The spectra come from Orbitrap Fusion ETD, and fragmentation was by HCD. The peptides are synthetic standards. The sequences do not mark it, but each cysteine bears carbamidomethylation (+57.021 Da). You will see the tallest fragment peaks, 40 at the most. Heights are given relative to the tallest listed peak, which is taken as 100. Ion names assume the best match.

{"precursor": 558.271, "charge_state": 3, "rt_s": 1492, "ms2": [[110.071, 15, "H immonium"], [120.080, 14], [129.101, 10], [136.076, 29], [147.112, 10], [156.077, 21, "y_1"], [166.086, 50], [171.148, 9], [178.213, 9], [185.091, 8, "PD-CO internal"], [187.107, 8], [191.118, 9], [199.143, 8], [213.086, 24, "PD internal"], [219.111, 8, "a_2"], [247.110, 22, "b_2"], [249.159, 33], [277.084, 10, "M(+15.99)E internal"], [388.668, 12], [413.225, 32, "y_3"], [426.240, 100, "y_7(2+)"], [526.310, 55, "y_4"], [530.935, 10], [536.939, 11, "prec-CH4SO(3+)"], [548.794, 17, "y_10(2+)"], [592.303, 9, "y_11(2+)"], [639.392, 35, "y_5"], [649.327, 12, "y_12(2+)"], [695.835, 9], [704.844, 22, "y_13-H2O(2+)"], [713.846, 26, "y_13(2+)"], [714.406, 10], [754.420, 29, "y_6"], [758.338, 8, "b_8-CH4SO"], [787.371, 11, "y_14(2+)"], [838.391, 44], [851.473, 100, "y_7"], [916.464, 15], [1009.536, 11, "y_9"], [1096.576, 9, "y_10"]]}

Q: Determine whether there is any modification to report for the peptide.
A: Yes. Modification entry: oxidation on M2.

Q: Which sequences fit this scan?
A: VM(+15.99)ENSSGTPDILTRH
Certainty: firm, 99%
Close rivals: none close